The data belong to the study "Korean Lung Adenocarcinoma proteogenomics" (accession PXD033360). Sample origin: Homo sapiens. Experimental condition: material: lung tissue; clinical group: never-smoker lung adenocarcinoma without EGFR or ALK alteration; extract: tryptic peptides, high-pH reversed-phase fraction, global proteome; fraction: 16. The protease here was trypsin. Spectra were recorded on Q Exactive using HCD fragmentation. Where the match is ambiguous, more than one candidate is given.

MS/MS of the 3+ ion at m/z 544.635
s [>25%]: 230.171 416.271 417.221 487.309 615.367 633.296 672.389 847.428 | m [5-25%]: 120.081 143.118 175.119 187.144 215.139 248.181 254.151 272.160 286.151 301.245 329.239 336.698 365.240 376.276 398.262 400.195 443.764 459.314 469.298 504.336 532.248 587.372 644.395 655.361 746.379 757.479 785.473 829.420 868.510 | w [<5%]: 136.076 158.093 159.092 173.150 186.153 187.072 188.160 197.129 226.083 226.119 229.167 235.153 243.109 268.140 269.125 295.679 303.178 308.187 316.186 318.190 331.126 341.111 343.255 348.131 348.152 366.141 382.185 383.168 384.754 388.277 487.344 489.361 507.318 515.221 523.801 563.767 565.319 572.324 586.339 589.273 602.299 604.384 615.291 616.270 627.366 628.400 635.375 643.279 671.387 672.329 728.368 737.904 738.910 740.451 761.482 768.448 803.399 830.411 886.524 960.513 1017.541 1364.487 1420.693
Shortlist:
1) [TMT6plex]-VSAQGITLTDNQR	99%
PTMs: a TMT 6/10/11-plex tag on the N-terminus
Monoisotopic mass: 1630.8841 Da
Bonds covered: 12 of 12
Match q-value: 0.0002
Order not shown by the fragments: none
Assigned peaks:
175.12  y_1
303.18  y_2
417.22  y_3
532.25  y_4
633.30  y_5
746.38  y_6
847.43  y_7
960.51  y_8
1017.54  y_9
329.24  b_1
416.27  b_2
487.31  b_3
615.37  b_4
672.39  b_5
785.47  b_6
886.52  b_7
158.09  y_1-NH3
286.15  y_2-NH3
400.20  y_3-NH3
515.22  y_4-NH3
615.29  y_5-H2O
616.27  y_5-NH3
728.37  y_6-H2O
829.42  y_7-H2O
398.26  b_2-H2O
469.30  b_3-H2O
655.36  b_5-NH3
768.45  b_6-NH3
868.51  b_7-H2O
301.25  a_1
388.28  a_2
459.31  a_3
587.37  a_4
644.40  a_5
757.48  a_6
187.14  internal IT-CO
197.13  internal IT-H2O
215.14  internal IT
243.11  internal NQ
254.15  internal GIT-H2O
272.16  internal GIT
316.19  internal TLT
331.13  internal TDN
230.17  intact tag